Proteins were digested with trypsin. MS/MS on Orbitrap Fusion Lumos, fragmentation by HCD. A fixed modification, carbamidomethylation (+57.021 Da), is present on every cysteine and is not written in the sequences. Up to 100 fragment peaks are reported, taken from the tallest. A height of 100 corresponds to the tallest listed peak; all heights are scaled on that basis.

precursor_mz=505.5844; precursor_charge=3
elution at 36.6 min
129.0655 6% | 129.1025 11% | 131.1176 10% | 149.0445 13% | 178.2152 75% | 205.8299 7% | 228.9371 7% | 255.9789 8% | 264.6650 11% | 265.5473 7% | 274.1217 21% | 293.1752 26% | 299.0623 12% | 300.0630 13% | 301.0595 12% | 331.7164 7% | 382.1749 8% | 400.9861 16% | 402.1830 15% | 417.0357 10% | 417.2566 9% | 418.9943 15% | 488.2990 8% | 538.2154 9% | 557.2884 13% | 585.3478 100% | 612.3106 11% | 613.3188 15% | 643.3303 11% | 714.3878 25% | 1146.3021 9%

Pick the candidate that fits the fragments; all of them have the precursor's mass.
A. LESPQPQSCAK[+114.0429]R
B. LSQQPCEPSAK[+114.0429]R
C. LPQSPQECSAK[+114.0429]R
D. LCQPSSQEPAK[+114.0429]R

D: LCQPSSQEPAK[+114.0429]R.

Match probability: 99%
What each peak is: 274.1217 b2, 293.1752 y4++, 402.1830 b3, 417.2566 y2, 488.2990 y3, 557.2884 y9++, 585.3478 y4, 612.3106 y10-H2O++, 714.3878 y5